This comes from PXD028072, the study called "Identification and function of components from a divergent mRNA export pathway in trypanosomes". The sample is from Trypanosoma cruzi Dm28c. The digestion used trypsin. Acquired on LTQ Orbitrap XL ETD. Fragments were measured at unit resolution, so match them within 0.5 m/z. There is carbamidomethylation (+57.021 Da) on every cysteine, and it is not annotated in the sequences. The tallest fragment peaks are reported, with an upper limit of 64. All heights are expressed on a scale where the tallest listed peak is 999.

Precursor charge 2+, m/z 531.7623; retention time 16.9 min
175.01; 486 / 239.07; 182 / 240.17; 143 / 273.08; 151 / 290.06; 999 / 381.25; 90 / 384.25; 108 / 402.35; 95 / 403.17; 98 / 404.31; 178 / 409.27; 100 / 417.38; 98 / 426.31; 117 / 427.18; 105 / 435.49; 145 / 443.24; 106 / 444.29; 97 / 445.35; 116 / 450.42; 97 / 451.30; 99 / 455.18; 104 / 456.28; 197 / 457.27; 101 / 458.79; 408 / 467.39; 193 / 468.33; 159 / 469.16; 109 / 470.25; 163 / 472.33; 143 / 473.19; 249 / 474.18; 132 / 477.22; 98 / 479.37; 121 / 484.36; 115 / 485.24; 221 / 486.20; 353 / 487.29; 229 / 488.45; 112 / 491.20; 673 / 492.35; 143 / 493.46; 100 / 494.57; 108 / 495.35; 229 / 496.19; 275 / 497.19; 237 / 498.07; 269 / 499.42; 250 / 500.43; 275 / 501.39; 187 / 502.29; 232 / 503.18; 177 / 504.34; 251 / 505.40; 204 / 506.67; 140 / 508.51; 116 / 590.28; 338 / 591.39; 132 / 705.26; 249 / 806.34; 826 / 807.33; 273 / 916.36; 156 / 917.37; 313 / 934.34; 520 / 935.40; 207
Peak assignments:
  175.01 y1 +R
  290.06 y2 +D
  491.20 y5 +SGG
  590.28 y6 +V
  705.26 y7 +D
  806.34 y8 +T
  934.34 y9 +Q
  473.19 b4
  273.08 y2-NH3
  916.36 y9-H2O
  917.37 y9-NH3
  458.79 y9-H2O(2+)
  239.07 b2-H2O
  455.18 b4-H2O
  492.35 y5 13C
  591.39 y6 13C
  807.33 y8 13C
  935.40 y9 13C
Peptide candidates:
1. KQTDVSGGDR: 99%
PTMs: none; Monoisotopic mass: 1061.5102 Da; Error: -0.1 ppm; Share of listed intensity explained: 47%; Cleavages seen: 7 of 9; Order taken from the database: S6-G8